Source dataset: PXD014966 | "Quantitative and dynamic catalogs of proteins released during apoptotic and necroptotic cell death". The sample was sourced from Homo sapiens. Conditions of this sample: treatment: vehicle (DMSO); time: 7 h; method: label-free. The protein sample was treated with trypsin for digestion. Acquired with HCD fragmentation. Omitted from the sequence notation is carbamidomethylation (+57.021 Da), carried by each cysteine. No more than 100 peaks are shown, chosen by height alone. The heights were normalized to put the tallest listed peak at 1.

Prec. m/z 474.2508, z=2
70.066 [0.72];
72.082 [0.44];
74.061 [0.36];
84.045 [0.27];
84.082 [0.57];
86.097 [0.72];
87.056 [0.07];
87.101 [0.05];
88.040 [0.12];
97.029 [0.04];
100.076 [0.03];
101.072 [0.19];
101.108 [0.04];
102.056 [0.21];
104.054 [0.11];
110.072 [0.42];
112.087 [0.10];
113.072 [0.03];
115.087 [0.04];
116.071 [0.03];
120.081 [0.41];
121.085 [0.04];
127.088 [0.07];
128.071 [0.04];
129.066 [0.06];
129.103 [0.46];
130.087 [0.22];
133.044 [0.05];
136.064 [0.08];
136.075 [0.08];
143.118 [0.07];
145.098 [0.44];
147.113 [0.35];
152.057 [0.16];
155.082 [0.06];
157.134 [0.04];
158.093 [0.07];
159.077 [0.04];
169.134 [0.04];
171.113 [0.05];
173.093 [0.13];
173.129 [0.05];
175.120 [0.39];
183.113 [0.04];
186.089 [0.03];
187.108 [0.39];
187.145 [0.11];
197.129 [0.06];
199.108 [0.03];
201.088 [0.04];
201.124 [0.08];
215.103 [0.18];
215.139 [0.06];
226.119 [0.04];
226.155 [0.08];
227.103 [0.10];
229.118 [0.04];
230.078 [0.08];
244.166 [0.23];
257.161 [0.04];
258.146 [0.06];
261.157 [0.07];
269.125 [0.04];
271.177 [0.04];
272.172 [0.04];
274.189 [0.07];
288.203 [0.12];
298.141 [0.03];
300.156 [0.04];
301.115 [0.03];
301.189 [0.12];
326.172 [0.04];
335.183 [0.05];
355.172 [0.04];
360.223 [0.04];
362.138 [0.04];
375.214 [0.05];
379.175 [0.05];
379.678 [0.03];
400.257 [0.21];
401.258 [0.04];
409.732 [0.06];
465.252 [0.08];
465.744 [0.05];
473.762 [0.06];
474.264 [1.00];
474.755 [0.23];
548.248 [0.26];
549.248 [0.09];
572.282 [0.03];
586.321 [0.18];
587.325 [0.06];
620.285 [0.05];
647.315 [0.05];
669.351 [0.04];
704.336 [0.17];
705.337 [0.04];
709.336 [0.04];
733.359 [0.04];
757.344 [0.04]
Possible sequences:
* ERFDVGPK: 99%
Modified residues: none
Cleavages seen: 6 of 7
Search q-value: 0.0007
Measured neutral mass: 946.487 Da
Annotated peaks:
| m/z | ion |
|---|---|
| 147.113 | y1 +K |
| 244.166 | y2 +P |
| 301.189 | y3 +G |
| 400.257 | y4 +V |
| 258.146 | y5++ +D |
| 409.732 | y7++ +RF |
| 548.248 | b4 |
| 647.315 | b5 +V |
| 704.336 | b6 +G |
| 129.103 | y1-H2O |
| 130.087 | y1-NH3 |
| 226.155 | y2-H2O |
| 269.125 | b2-NH3 |
| 102.056 | a1 |
| 465.252 | prec-H2O++ |
| 465.744 | prec-NH3++ |
| 70.066 | imm. P |
| 72.082 | imm. V |
| 84.045 | imm. E-H2O |
| 84.082 | imm. K-NH3 |
| 88.040 | imm. D |
| 101.108 | imm. K |
| 112.087 | imm. R-NH3 |
| 120.081 | imm. F |
| 121.085 | imm. F isotope |
| 401.258 | y4 isotope |
| 549.248 | b4 isotope |
| 705.337 | b6 isotope |